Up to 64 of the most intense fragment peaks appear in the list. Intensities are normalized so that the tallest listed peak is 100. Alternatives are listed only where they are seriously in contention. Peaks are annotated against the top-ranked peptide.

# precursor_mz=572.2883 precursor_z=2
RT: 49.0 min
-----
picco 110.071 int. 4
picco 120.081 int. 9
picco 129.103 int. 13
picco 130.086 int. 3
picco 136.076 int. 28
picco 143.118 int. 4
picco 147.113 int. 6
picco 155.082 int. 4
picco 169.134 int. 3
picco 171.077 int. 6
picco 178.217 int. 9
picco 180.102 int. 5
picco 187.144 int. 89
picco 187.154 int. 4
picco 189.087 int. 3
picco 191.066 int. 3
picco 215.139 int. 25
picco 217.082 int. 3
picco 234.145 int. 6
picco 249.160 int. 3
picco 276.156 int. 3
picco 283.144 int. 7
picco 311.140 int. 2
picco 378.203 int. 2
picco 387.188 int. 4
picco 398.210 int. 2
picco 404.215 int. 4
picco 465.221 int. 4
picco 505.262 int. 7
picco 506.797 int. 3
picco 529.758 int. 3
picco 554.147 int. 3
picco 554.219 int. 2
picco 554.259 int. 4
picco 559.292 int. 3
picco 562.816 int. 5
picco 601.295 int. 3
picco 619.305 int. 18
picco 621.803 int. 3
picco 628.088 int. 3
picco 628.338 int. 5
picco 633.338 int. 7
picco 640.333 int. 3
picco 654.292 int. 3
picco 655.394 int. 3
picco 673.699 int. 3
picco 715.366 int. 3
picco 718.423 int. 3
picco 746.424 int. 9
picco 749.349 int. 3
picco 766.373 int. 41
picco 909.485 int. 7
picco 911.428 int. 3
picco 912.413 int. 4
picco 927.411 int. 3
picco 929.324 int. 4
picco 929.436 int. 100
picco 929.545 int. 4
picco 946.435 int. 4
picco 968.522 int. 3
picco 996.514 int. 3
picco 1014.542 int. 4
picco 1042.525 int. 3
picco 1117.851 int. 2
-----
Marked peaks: 120.08 imm F | 129.10 y1-H2O | 130.09 y1-NH3 | 136.08 imm Y | 147.11 y1 | 187.14 a2 | 215.14 b2 | 276.16 y2 | 283.14 int. YF-CO | 311.14 int. YF | 378.20 b3 | 387.19 y3-NH3 | 404.22 y3 | 465.22 y7²⁺ | 505.26 y4 | 601.30 y5-H2O | 619.31 y5 | 749.35 y6-NH3 | 766.37 y6 | 911.43 y7-H2O | 912.41 y7-NH3 | 929.44 y7 | 1042.53 y8
Match: TLYFNTQEK [99%]
Modified residues: none
Theoretical neutral mass: 1142.5608 Da
Precursor error: +1.1 ppm
Share of listed intensity explained: 70%
Bond coverage: 8 of 8
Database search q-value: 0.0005
Precursor neutral mass: 1142.562 Da
Order taken from the database: none

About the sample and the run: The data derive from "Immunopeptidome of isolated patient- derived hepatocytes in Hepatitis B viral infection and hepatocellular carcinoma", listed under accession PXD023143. The sample was obtained from Homo sapiens. Experimental condition: extract: HLA-I bound peptides (immunoprecipitation). Proteolytic digestion was not part of the sample preparation. Fragment spectra were generated by HCD and measured on Orbitrap Fusion Lumos.